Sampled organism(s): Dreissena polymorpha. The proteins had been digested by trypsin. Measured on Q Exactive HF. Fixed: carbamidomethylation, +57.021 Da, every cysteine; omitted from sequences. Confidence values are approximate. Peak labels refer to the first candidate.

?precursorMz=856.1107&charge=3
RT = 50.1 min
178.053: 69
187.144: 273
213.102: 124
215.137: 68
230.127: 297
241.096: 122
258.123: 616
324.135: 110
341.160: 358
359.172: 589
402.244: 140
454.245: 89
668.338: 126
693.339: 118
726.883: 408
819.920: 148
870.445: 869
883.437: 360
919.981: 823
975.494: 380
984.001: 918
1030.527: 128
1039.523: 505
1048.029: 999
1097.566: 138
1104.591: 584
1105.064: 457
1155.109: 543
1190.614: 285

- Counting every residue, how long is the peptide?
  Number of residues: 23.

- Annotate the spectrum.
  187.14: int. TL-CO
215.14: int. TL
230.13: a2
258.12: b2
341.16: b3-H2O
359.17: b3
402.24: y3
454.25: b4-H2O
668.34: y5
726.88: y13++
819.92: y15++
870.45: y16++
883.44: y8
919.98: y17++
975.49: y18-NH3++
984.00: y18++
1039.52: y19-NH3++
1048.03: y19++
1097.57: y10
1104.59: y20++
1155.11: y21++
1190.61: y22++

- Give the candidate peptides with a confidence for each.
  WATLQQVTADRAQTLGSAHEVQR - confident

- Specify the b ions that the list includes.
  b2 and b3.

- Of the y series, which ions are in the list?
  y3, y5, y8, y10, y13, y15, y16, y17, y18, y19, y20, y21 and y22.